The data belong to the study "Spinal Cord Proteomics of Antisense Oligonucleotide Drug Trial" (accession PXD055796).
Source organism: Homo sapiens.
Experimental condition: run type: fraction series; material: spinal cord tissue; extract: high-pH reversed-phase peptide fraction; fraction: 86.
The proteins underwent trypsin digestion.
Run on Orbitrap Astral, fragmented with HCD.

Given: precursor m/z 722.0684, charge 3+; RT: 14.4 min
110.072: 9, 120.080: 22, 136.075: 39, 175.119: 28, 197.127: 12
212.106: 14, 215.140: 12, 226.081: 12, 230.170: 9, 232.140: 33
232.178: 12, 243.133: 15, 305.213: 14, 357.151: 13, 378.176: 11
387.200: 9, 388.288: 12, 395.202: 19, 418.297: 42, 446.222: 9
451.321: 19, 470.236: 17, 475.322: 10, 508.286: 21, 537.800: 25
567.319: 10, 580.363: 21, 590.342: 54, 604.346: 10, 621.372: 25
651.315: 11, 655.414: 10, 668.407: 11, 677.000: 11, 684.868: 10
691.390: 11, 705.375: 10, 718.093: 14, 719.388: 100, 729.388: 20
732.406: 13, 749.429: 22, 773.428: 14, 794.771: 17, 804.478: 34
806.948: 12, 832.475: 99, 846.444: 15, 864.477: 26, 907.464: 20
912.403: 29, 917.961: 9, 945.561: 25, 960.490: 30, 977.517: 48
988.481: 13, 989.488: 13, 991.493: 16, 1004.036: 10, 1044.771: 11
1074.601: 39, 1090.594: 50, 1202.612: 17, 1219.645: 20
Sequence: (+304.21)-IGDELLEINNQILYGR
How sure: 99%
Runners-up: nothing close
Theoretical neutral mass: 2163.1860 Da | Explained intensity: 65% | From protein: InaD-like protein (PATJ, Q8NI35) | Protein positions: 1283-1298 | Protein's organism: Homo sapiens | Order not shown by the fragments: none
Interpreted peaks:
  136.075 immonium Y
  175.119 y1
  215.140 int(EL-CO)
  232.140 y2
  243.133 int(EL)
  305.213 intact tag
  357.151 int(NNQ)
  378.176 y3-NH3
  395.202 y3
  418.297 b1
  470.236 int(INNQ)
  475.322 b2
  508.286 y4
  590.342 b3
  604.346 y5-NH3
  621.372 y5
  691.390 a4
  719.388 b4
  732.406 y6-NH3
  749.429 y6
  804.478 a5
  832.475 b5
  846.444 y7-NH3
  945.561 b6
  960.490 y8-NH3
  977.517 y8
  1074.601 b7
  1090.594 y9
  1202.612 y10-NH3
  1219.645 y10